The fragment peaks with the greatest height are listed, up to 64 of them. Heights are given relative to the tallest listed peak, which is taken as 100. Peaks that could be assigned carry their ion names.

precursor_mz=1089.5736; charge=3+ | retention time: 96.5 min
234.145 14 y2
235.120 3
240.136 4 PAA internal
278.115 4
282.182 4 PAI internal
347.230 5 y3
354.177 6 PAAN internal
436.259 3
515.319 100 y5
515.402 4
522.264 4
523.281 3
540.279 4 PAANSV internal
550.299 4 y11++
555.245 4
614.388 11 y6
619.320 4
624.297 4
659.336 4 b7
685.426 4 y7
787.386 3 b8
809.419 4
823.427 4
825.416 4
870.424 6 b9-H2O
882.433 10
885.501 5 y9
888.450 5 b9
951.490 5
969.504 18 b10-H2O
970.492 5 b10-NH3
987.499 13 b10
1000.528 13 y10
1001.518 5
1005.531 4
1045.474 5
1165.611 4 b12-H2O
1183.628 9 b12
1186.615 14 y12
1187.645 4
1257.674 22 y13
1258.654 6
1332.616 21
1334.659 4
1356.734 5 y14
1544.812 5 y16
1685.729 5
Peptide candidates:
1. QGSISSVQTVPVPAANSVSTVASVDAEAVPAISK (0.99)
Theoretical neutral mass: 3265.7042 Da | Error: -1.6 ppm | Cleavages seen: 17 of 33 | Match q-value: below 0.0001 | Species: Streptococcus mutans

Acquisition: This sample is of Streptococcus mutans serotype C origin. Experimental condition: material: cytoplasmic membrane; medium: Terleckyj defined medium; genotype: srtA deletion. Protease for the digest: trypsin. Measurements were performed with Q Exactive HF as the instrument.